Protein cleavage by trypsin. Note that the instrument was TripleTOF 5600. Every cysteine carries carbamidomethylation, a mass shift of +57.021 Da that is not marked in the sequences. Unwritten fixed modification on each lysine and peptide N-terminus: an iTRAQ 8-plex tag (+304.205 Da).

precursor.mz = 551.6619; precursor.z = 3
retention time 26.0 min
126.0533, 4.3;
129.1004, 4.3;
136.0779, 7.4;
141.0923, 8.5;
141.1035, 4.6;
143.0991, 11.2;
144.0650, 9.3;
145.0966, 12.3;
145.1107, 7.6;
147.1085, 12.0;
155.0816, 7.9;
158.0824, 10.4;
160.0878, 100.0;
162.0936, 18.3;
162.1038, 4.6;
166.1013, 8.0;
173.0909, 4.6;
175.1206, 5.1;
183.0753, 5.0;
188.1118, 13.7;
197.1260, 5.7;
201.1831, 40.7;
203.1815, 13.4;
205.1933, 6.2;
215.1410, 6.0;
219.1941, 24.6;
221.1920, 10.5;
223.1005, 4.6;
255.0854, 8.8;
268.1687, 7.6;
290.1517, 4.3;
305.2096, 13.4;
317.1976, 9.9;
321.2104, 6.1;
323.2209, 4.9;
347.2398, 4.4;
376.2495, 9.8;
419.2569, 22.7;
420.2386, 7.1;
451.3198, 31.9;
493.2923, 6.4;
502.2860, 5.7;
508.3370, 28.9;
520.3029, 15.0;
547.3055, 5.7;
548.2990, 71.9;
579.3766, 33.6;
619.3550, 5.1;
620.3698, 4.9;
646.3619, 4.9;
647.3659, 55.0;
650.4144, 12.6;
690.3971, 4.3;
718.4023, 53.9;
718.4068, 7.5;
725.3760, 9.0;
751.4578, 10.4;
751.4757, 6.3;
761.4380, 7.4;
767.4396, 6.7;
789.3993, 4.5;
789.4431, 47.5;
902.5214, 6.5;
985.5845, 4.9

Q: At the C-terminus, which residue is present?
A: The residue is lysine (K).

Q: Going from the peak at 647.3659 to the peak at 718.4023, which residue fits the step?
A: The gap is 71.0364, which matches alanine (A), residue mass 71.0371.

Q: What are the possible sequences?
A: NEVAALTAAGK
Estimated confidence: confident, 99%

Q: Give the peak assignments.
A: 145.0966 = internal TA-CO, 155.0816 = internal TA-H2O, 173.0909 = internal TA, 215.1410 = internal LT, 317.1976 = y4-NH3(2+), 419.2569 = b1, 451.3198 = y1, 508.3370 = y2, 520.3029 = a2, 548.2990 = b2, 579.3766 = y3, 647.3659 = b3, 650.4144 = y4, 718.4023 = b4, 751.4578 = y5, 789.4431 = b5, 902.5214 = b6

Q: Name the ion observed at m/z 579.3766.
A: m/z 579.3766 = y3; the last 3 residues (AGK), charge 1+.